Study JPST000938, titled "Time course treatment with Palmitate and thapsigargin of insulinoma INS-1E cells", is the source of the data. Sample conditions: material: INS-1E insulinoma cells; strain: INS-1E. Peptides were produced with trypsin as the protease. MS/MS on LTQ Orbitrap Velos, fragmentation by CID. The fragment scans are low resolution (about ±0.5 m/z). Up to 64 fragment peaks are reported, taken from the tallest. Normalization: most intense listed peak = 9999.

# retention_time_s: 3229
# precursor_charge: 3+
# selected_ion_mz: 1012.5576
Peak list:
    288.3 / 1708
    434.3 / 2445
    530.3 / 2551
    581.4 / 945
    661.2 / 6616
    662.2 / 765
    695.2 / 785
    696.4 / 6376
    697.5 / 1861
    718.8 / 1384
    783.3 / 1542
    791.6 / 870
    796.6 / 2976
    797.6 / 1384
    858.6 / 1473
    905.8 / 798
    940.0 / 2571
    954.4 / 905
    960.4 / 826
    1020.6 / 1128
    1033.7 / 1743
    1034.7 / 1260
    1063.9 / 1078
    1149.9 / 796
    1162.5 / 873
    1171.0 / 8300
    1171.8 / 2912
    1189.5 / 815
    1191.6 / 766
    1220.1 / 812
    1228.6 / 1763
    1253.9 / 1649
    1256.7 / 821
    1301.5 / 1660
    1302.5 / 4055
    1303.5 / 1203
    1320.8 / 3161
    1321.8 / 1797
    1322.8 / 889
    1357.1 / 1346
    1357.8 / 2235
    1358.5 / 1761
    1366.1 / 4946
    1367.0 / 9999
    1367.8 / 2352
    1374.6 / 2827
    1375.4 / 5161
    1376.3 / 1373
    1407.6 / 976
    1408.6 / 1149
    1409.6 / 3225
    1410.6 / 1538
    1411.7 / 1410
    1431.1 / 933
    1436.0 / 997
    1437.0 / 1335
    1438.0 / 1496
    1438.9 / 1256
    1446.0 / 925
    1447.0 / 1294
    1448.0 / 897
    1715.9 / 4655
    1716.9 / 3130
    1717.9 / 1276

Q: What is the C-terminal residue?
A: Residue: arginine (R).

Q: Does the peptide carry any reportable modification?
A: Yes, the following: an iTRAQ 8-plex tag on the N-terminus and an iTRAQ 8-plex tag on K6.

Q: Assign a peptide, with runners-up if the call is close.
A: [+304.2054]-EFDLTK[+304.2054]EEDLAALRHEIELR (0.99)

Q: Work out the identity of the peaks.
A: 288.3 is y2+, 434.3 is b1+, 530.3 is y4+, 581.4 is b2+, 661.2 is y11++, 696.4 is b3+, 697.5 is b3+ isotope, 718.8 is y12++, 783.3 is y13++, 796.6 is y6+, 797.6 is y6+ isotope, 858.6 is b9++, 905.8 is b10-H2O++, 1033.7 is b13-H2O++, 1063.9 is y15++, 1171.0 is y17++, 1189.5 is b15++, 1228.6 is y18++, 1253.9 is b16++, 1320.8 is y11+, 1321.8 is y11+ isotope, 1374.6 is b18++, 1715.9 is b9+, 1716.9 is b9+ isotope